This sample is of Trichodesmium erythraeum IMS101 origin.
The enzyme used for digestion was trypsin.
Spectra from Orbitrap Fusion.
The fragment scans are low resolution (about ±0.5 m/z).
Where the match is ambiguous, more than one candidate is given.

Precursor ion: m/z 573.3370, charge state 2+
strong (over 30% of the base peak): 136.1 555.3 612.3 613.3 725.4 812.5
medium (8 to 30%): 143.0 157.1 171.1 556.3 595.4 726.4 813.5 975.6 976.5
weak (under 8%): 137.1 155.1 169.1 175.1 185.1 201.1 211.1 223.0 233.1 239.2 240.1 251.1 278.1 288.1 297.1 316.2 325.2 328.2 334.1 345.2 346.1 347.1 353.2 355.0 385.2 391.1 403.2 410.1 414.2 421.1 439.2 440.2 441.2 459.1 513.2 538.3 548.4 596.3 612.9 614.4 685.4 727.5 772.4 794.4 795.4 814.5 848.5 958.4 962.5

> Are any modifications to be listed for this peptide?
No, there is none to report.

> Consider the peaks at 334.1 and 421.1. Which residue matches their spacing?
The distance between the peaks is 87.0, which fits the residue mass of serine (S), 87.0.

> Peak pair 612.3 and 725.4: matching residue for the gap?
The observed gap, 113.1, agrees with the residue mass of leucine or isoleucine (L/I), 113.1.

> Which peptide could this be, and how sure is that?
1. GLYSLGPLGLR, probability 0.99

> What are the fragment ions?
imm. Y 136.1, a2 143.0, y1-18 157.1, b2 171.1, y1 175.1, y5^2+ 278.1, b3-18 316.2, y3-17 328.2, b3 334.1, y3 345.2, b4-18 403.2, b4 421.1, y5-17 538.3, y5 555.3, y5 isotope 556.3, y6-17 595.4, y6-17 isotope 596.3, y6 612.3, y7 725.4, y7 isotope 726.4, y8-18 794.4, y8 812.5, y8 isotope 813.5, y9 975.6, y9 isotope 976.5